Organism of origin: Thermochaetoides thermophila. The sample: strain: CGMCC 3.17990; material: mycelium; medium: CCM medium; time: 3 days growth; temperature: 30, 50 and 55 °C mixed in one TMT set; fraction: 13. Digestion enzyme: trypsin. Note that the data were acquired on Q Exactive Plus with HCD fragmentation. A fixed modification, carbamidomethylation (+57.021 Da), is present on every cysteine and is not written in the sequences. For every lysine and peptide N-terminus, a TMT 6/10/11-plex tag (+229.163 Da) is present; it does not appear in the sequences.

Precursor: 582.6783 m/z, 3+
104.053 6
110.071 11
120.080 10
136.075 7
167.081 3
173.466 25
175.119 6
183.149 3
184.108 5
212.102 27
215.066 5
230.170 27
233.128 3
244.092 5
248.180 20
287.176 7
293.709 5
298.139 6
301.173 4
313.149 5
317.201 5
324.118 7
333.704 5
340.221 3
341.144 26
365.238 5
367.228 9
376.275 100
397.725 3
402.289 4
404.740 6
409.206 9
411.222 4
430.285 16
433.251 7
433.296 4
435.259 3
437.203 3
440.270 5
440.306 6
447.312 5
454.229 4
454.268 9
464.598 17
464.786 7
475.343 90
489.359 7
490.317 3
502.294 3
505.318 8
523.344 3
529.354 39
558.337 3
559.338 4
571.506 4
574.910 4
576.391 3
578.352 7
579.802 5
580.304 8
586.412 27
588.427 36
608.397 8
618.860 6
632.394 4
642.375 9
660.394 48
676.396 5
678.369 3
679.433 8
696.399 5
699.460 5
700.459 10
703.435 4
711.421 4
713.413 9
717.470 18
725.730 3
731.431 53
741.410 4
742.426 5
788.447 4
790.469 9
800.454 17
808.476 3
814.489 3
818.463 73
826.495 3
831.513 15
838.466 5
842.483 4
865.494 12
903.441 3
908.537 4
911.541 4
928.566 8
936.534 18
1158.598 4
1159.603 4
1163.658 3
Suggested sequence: SIVMASPNELVK 0.99
Molecular formula: C72[13C]8H138N16[15N]2O22S | Monoisotopic mass: 1745.0163 Da | Explained intensity: 59% | Cleavages seen: 11 of 11 | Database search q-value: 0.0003 | Protein match: 4-hydroxyphenylpyruvate dioxygenase (CTHT_0002700, G0RZE7) | Protein positions: 246-257
Fragment matches:
mz,ion
376.28,y1+
475.34,y2+
588.43,y3+
717.47,y4+
831.51,y5+
928.57,y6+
464.79,y6++
317.20,b1+
430.29,b2+
529.35,b3+
660.39,b4+
731.43,b5+
818.46,b6+
1158.60,b9+
699.46,y4-H2O+
814.49,y5-NH3+
911.54,y6-NH3+
800.45,b6-H2O+
402.29,a2+
703.44,a5+
790.47,a6+
184.11,int(PN-CO)
212.10,int(PN)
244.09,int(NE)
341.14,int(PNE)
454.23,int(PNEL)
104.05,imm. M
230.17,whole tag
1159.60,b9+ isotope